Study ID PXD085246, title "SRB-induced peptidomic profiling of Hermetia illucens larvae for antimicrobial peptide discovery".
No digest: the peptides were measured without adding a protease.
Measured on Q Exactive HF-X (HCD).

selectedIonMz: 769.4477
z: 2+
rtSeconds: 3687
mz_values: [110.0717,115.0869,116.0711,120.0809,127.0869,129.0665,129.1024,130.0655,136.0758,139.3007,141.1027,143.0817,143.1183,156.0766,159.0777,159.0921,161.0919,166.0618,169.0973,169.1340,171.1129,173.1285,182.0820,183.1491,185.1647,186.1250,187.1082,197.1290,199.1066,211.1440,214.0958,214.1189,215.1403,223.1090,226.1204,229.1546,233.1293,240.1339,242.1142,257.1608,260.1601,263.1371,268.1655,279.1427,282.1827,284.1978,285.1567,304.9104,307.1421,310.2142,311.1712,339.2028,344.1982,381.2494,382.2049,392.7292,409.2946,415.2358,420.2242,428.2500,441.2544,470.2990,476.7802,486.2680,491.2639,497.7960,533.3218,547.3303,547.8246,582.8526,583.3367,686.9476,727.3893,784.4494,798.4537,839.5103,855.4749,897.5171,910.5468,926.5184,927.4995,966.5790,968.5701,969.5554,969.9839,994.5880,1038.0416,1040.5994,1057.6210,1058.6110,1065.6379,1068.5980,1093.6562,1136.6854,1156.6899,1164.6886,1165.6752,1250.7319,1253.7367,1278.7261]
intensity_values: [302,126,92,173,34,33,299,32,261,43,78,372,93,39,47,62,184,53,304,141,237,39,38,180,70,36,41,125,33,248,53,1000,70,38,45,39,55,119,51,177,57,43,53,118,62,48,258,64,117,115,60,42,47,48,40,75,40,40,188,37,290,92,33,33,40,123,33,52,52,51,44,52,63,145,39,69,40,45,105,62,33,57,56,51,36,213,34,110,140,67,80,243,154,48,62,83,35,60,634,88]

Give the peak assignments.
161.0919 → y2 +AA
260.1601 → y3 +V
470.2990 → y5 +PI
839.5103 → y9
910.5468 → y10 +A
1057.6210 → y11 +F
1156.6899 → y12 +V
1253.7367 → y13 +P
143.0817 → b2 +AA
214.1189 → b3 +A
285.1567 → b4 +A
382.2049 → b5 +P
926.5184 → b10
1068.5980 → b12 +AA
583.3367 → b13 2+ +P
1278.7261 → b14 +I
1040.5994 → y11-NH3
115.0869 → a2
186.1250 → a3
257.1608 → a4
1250.7319 → a14
240.1339 → AAP internal
268.1655 → APV internal
282.1827 → API internal
284.1978 → IVA internal
310.2142 → PIV internal
311.1712 → AAAP internal
339.2028 → AAPV internal
344.1982 → PVF internal
381.2494 → APIV internal
415.2358 → APVF internal
486.2680 → PVFAA internal
120.0809 → imm. F

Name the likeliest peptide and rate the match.
#1 AAAAPVFAARAAPIVAA [99%]